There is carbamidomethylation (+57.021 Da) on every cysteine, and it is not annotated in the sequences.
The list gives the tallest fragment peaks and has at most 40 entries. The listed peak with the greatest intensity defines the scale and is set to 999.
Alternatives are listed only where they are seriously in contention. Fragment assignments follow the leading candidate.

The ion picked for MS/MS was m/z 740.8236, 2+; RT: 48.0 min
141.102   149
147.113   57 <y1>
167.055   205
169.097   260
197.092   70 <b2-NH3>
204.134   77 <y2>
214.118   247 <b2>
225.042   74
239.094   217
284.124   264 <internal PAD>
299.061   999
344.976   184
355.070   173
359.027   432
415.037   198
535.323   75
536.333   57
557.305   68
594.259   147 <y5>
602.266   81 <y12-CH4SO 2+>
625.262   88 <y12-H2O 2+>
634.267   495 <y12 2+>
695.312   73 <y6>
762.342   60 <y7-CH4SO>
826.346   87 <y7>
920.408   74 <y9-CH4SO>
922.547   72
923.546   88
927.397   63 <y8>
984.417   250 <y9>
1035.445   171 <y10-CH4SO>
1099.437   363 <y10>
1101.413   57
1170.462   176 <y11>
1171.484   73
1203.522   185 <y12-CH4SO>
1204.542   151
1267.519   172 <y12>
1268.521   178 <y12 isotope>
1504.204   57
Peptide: VNPADGTMTNM[Oxidation]EGK (0.98)
Formula: C58H97N17O24S2
Monoisotopic mass: 1479.6334 Da
Error: -0.5 ppm
Cleavages seen: 10 of 13
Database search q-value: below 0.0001
Measured neutral mass: 1479.633 Da

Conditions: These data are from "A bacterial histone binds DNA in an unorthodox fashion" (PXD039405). Recorded for this sample: organism: Bdellovibrio bacteriovorus; material: cells; extract: whole cell extract; method: Q Exactive, HCD, 120 min gradient. Proteolysis: trypsin. Note that fragmentation was by HCD.